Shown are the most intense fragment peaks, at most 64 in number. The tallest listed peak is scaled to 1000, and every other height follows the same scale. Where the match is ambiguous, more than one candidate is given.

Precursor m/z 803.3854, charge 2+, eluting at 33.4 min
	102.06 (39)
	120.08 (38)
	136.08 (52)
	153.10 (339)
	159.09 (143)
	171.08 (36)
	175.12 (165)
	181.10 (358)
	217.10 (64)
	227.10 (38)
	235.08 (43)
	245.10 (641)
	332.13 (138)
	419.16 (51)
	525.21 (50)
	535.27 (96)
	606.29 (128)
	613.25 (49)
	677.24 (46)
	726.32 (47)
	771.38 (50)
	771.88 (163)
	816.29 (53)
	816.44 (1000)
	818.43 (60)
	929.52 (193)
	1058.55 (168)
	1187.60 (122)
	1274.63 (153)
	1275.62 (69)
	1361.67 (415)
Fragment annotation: y1 +R 175.12 | y5 606.29 | y7 +PL 816.44 | y8 +L 929.52 | y9 +E 1058.55 | y10 +E 1187.60 | y11 +S 1274.63 | y12 +S 1361.67 | b2 +PM[Oxidation] 245.10 | b3 +S 332.13 | b4 +S 419.16 | b6 +EE 677.24 | b2-CH4SO 181.10 | b6-CH4SO 613.25 | b7-CH4SO 726.32 | a2 217.10 | precursor-CH4SO^2 771.38 | internal M[Oxidation]S 235.08 | E immonium 102.06 | W immonium 159.09
Candidate peptides:
* PM[Oxidation]SSEELPLASSWR	95%
Modifications: oxidation on M2 | Calculated mass: 1604.7505 Da | Mass error: +3.6 ppm | Matched intensity: 80% | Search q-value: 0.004 | Source protein: 3'-5' RNA helicase YTHDC2 (YTHDC2, Q9H6S0) | Precursor neutral mass: 1604.756 Da | Order not fixed by the main ion series: P1-M2, P8-L9, A10-W13

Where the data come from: Organism: Homo sapiens. Experimental condition: strain: 5-8F nasopharyngeal carcinoma cell line; material: cell lysate; health: nasopharyngeal carcinoma; extract: anti-EphA2 co-immunoprecipitate, SDS-PAGE in-gel tryptic digest. The proteins had been digested by trypsin. The measurements used Q Exactive as the mass spectrometer and HCD for fragmentation.